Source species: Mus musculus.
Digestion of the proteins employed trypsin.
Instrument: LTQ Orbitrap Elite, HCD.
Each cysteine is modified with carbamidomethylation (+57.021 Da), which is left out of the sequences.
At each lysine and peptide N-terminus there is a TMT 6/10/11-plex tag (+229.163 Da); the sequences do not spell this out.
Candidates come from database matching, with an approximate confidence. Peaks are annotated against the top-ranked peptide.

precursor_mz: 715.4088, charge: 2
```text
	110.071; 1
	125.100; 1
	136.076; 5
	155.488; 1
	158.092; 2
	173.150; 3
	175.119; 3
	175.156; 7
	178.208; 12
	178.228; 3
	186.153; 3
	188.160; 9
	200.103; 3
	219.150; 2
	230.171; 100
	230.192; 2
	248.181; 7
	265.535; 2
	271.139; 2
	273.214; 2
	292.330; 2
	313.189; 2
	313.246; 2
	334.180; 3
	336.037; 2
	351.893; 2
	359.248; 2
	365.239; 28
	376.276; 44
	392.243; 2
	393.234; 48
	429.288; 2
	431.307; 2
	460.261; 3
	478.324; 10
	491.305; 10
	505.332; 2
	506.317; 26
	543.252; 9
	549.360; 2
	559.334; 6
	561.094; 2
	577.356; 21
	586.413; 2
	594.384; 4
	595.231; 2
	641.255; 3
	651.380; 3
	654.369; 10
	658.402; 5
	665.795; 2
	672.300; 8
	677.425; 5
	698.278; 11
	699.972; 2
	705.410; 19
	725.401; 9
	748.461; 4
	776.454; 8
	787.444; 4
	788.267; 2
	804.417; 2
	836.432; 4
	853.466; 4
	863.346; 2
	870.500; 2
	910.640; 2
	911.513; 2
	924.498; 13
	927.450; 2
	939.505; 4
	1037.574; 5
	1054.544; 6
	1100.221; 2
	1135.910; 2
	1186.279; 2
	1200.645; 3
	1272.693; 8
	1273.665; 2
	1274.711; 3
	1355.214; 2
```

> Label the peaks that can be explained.
whole tag (230.171) | b1 (393.234) | y1 (376.276) | a1 (365.239) | b2 (506.317) | b3 (577.356) | b4 (705.410) | y6 (924.498) | a2 (478.324) | y2 (491.305) | y3 (654.369) | y4 (725.401) | b5 (776.454) | b7 (1054.544) | b3-H2O (559.334) | Y immonium (136.076) | y7 (1037.574) | b6 (939.505) | y5-NH3 (836.432) | y5 (853.466) | a5 (748.461) | internal-AQ (200.103) | internal-IAQ (313.189) | internal-AQA (271.139) | a3 (549.360) | a6 (911.513) | y1-NH3 (359.248)

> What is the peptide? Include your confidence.
* YIAQAYDK [0.99]

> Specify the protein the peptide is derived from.
Heat shock protein 75 kDa, mitochondrial (Trap1, Q9CQN1), residues 319 to 326.

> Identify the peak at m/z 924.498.
The peak at m/z 924.498 is the ion y6, which here means the last 6 residues (AQAYDK), charge 1+.

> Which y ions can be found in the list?
y1, y2, y3, y4, y5, y6 and y7.

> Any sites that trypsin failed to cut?
None.